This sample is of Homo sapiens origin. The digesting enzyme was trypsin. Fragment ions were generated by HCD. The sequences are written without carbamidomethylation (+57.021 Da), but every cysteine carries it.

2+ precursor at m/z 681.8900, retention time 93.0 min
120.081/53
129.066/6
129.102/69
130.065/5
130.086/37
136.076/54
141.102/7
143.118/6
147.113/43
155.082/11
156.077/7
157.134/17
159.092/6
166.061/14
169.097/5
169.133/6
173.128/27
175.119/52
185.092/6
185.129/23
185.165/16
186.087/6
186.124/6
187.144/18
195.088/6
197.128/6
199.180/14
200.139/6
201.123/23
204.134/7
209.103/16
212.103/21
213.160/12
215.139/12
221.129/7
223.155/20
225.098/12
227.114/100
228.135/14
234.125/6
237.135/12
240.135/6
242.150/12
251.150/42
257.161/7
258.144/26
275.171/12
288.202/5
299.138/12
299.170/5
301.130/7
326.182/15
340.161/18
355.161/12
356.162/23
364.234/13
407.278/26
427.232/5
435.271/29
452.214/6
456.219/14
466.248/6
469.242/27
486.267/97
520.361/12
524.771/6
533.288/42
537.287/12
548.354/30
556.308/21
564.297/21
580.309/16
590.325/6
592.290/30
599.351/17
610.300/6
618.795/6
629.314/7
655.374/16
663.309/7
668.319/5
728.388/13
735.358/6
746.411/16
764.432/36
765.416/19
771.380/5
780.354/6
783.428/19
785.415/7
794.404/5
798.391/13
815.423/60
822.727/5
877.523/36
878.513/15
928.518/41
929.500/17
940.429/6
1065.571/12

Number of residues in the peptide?
12 residues in total.

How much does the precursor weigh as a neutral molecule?
Using (m/z − 1.00728) × 2, the mass is 1361.765 Da.

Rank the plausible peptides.
LALHLSEIPNQK (confidence 99%)

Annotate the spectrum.
486.267: y4, 129.102: y1-H2O, 815.423: y7, 147.113: y1, 533.288: y9++, 928.518: y8, 130.086: y1-NH3, 764.432: b7, 877.523: b8, 548.354: b5, 435.271: b4, 469.242: y4-NH3, 258.144: y2-NH3, 407.278: a4, 185.129: b2, 340.161: internal PNQ, 157.134: a2, 599.351: y5, 746.411: b7-H2O, 364.234: internal LHL, 798.391: y7-NH3, 728.388: y6, 520.361: a5, 1065.571: y9, 275.171: y2, 257.161: y2-H2O, 524.771: y9-NH3++